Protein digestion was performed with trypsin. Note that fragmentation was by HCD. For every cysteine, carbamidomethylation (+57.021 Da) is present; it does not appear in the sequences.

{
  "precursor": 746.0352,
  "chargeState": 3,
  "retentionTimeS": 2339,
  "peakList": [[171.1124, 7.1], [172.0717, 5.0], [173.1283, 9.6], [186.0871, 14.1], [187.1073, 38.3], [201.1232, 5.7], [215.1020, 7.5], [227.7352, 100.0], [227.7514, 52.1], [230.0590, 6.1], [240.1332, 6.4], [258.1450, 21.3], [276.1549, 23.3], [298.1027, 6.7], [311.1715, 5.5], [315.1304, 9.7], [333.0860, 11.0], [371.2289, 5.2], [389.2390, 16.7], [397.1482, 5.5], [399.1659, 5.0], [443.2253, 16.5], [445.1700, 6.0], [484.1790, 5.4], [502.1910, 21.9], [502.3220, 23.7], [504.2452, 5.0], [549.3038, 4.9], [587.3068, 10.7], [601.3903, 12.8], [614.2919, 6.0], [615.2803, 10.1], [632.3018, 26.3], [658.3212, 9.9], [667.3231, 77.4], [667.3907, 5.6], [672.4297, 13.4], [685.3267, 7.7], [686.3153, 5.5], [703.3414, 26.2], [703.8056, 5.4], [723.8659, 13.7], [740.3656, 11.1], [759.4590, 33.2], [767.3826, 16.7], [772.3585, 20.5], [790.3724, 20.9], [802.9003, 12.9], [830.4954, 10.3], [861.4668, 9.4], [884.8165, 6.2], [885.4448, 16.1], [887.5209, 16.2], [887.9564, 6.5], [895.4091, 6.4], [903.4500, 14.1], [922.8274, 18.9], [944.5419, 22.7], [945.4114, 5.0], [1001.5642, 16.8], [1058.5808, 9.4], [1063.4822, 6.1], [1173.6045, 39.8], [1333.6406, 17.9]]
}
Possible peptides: {"QGEFGLASICN(deam)GGGGASAVLIEK": "almost certain"}
PTMs: deamidation on N11; Calculated mass: 2235.0841 Da; Precursor mass error: -0.2 ppm; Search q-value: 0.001; Measured neutral mass: 2235.084 Da; Order taken from the database: Q1-G2, G5-L6, E22-K23
Peak labels:
276.1549 → y2
389.2390 → y3
502.3220 → y4
601.3903 → y5
672.4297 → y6
759.4590 → y7
830.4954 → y8
887.5209 → y9
944.5419 → y10
1001.5642 → y11
1058.5808 → y12
1173.6045 → y13
587.3068 → y13²⁺
1333.6406 → y14
667.3231 → y14²⁺
723.8659 → y15²⁺
767.3826 → y16²⁺
802.9003 → y17²⁺
887.9564 → y19²⁺
186.0871 → b2
315.1304 → b3
632.3018 → b6
703.3414 → b7
790.3724 → b8
903.4500 → b9
1063.4822 → b10
258.1450 → y2-H2O
371.2289 → y3-H2O
658.3212 → y14-H2O²⁺
298.1027 → b3-NH3
445.1700 → b4-NH3
502.1910 → b5-NH3
614.2919 → b6-H2O
615.2803 → b6-NH3
685.3267 → b7-H2O
686.3153 → b7-NH3
772.3585 → b8-H2O
885.4448 → b9-H2O
740.3656 → parent-NH3³⁺
171.1124 → GL internal
172.0717 → GGG internal
173.1283 → SI-CO internal
201.1232 → SI internal
333.0860 → CN(deam)G internal